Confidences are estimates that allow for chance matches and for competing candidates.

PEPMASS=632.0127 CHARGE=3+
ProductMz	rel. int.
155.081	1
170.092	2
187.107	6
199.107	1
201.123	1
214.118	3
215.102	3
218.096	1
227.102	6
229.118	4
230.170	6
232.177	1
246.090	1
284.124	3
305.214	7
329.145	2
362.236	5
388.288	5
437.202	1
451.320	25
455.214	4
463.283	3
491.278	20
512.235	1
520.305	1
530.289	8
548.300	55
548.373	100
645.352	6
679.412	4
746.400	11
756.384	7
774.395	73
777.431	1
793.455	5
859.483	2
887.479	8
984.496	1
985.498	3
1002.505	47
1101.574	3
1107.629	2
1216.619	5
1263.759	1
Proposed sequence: (tmtpro)-GEGPELDVNMPK(tmtpro), 0.99
Bond coverage: 11 of 11; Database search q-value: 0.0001; Protein match: AHNAK nucleoprotein (Ahnak, E9Q616); Protein positions: 1012-1023; Precursor neutral mass: 1893.016 Da; Residues whose order the peaks leave open: none
Assignments: int. GP at 155.081; int. DV-CO at 187.107; int. PE-CO at 199.107; int. LD-CO at 201.123; int. VN at 214.118; int. DV at 215.102; int. NM-CO at 218.096; int. PE at 227.102; int. LD at 229.118; int. NM at 246.090; int. EGP at 284.124; whole tag at 305.214; int. DVN at 329.145; b1 at 362.236; y1 at 451.320; int. PELD at 455.214; a2 at 463.283; b2 at 491.278; a3 at 520.305; b3-H2O at 530.289; b3 at 548.300; y2 at 548.373; b4 at 645.352; y3 at 679.412; a5 at 746.400; b5-H2O at 756.384; b5 at 774.395; y4 at 793.455; a6 at 859.483; b6 at 887.479; b7-H2O at 984.496; b7 at 1002.505; b8 at 1101.574

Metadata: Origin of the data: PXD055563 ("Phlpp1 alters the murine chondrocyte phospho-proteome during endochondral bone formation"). Taxon: Mus musculus. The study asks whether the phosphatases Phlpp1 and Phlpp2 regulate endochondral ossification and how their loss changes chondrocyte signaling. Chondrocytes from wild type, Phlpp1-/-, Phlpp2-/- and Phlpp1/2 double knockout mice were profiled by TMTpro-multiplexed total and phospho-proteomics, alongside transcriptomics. Sample conditions: material: chondrocytes; extract: total protein (unenriched); fraction: 08. The protease here was trypsin. Acquisition was done on Orbitrap Fusion Lumos.